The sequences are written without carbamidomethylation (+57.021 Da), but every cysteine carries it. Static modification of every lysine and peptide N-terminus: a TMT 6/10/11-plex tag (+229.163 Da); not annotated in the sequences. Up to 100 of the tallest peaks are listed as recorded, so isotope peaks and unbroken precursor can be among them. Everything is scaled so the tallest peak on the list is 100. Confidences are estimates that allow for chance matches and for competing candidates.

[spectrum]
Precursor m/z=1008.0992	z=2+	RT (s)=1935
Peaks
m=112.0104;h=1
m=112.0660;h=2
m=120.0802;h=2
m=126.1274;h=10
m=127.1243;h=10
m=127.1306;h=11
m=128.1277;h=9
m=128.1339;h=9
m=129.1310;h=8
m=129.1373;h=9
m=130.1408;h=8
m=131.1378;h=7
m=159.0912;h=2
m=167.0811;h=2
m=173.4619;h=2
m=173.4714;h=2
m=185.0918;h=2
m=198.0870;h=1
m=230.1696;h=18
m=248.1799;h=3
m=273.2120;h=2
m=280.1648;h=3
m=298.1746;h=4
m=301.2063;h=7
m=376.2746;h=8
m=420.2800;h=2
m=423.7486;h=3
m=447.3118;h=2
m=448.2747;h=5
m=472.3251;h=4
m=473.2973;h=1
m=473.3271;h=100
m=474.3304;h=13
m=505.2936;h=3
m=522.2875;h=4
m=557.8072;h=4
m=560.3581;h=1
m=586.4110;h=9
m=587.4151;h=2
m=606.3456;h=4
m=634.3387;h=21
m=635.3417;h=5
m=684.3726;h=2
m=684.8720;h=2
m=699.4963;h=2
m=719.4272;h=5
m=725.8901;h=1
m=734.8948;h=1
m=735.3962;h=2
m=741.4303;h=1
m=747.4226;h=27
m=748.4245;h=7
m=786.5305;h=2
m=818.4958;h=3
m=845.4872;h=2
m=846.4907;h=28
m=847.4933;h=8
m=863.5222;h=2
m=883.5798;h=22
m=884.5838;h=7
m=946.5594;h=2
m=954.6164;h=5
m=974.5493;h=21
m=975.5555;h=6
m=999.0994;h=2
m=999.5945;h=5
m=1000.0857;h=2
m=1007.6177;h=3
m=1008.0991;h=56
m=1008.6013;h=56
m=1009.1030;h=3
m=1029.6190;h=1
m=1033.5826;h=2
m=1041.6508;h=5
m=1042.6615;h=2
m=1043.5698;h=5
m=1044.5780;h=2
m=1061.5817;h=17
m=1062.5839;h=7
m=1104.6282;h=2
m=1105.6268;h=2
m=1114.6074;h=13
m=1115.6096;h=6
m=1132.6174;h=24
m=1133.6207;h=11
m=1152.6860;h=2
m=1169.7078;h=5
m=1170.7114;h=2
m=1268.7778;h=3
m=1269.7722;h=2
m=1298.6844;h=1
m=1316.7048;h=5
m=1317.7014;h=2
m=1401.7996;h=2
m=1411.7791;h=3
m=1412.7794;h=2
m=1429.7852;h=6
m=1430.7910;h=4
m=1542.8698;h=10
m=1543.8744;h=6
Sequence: AFGELVQSAPSLIPK (confident)
Chemical formula: C88[13C]8H157N19[15N]2O25
Calculated mass: 2014.1869 Da
Precursor error: -1.5 ppm
Bond coverage: 14 of 14
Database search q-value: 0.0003
Species: Chaetomium thermophilum
Residues whose order the peaks leave open: none
Fragment assignments: 473.3271 (y2), 1008.0991 (prec²⁺), 1008.6013 (prec²⁺ iso1), 846.4907 (b6), 747.4226 (b5), 1132.6174 (b9), 883.5798 (y6), 634.3387 (b4), 974.5493 (b7), 230.1696 (intact tag), 1061.5817 (b8), 474.3304 (y2 iso1), 1114.6074 (b9-H2O), 127.1306 (reporter), 1133.6207 (b9 iso1), 126.1274 (reporter), 1542.8698 (b13), 127.1243 (reporter), 586.4110 (y3), 128.1339 (reporter), 128.1277 (reporter), 129.1373 (reporter), 376.2746 (y1), 130.1408 (reporter), 847.4933 (b6 iso1), 129.1310 (reporter), 301.2063 (b1), 131.1378 (reporter), 884.5838 (y6 iso1), 1062.5839 (b8 iso1), 748.4245 (b5 iso1), 1429.7852 (b12), 975.5555 (b7 iso1), 1115.6096 (b9-H2O iso1), 1543.8744 (b13 iso1), 1041.6508 (y8), 999.5945 (prec-NH3²⁺), 448.2747 (b2), 719.4272 (a5), 1316.7048 (b11), 1043.5698 (b8-H2O), 635.3417 (b4 iso1), 1169.7078 (y9), 954.6164 (y7), 1430.7910 (b12 iso1), 606.3456 (a4), 298.1746 (PSL internal), 1411.7791 (b12-H2O), 280.1648 (PSL-H2O internal), 818.4958 (a6), 1268.7778 (y10), 505.2936 (b3), 1009.1030 (prec²⁺ iso2), 1104.6282 (a9), 273.2120 (a1), 699.4963 (y4), 185.0918 (PS internal), 1170.7114 (y9 iso1), 999.0994 (prec-H2O²⁺), 1317.7014 (b11 iso1), 946.5594 (a7), 1412.7794 (b12-H2O iso1), 1401.7996 (a12), 1044.5780 (b8-H2O iso1), 786.5305 (y5), 1042.6615 (y8 iso1), 1152.6860 (y9-NH3), 167.0811 (PS-H2O internal), 1033.5826 (a8), 1269.7722 (y10 iso1), 587.4151 (y3 iso1), 420.2800 (a2), 1105.6268 (a9 iso1), 120.0802 (imm. F), 1298.6844 (b11-H2O)

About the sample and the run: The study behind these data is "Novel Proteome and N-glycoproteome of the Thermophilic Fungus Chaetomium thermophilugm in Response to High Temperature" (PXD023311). Taxon: Thermochaetoides thermophila. Proteins were digested with trypsin. The instrument in this experiment was Q Exactive Plus; ions were fragmented by HCD.